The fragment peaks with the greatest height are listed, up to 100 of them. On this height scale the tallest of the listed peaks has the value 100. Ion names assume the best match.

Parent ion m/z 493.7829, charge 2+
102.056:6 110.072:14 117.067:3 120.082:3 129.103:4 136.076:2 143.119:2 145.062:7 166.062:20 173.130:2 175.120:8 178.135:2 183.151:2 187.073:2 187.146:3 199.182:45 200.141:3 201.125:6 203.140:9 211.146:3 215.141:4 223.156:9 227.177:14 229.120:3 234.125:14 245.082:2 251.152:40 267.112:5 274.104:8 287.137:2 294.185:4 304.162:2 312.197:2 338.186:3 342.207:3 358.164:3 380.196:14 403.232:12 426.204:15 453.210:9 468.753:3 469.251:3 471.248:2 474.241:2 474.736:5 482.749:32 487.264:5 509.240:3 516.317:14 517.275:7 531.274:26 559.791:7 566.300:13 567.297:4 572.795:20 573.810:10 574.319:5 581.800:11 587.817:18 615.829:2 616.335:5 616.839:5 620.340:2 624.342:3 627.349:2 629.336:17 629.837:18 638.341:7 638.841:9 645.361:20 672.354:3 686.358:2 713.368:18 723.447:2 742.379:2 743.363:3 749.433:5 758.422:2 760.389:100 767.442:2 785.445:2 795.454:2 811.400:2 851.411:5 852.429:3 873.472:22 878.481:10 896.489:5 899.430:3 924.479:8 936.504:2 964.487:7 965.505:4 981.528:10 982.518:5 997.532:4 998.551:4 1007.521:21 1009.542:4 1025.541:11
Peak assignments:
y1 175.120
y2 304.162
y3 403.232
y4 516.317
y5 645.361
y6 760.389
y7 873.472
b2 227.177
b3 342.207
b4 471.248
y2-NH3 287.137
y5-H2O 627.349
y6-H2O 742.379
y6-NH3 743.363
a2 199.182
int LDE 358.164
immonium E 102.056
Possible identities:
  LLDEIVER (confident)
Chemical formula: C43H75N11O15 | Calculated monoisotopic mass: 985.5444 Da | Precursor mass error: +6.9 ppm | From protein: Phosphate ABC transporter ATP-binding protein, PhoT family (SAMN02745219_00662, A0A1M6CFW5) | Location: 121-128 | Measured neutral mass: 985.551 Da | Residues whose order the peaks leave open: none

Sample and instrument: The sample material stems from Desulfofundulus sp. TPOSR. Conditions of this sample: strain: TPOSR (DSM 110707); genome: GCF_011393055.1; material: cells; treatment: methanol (20 mM) as electron donor; time: mid-exponential phase. Enzyme used for proteolysis: trypsin. The measurements used Orbitrap Exploris 480 as the mass spectrometer and HCD for fragmentation.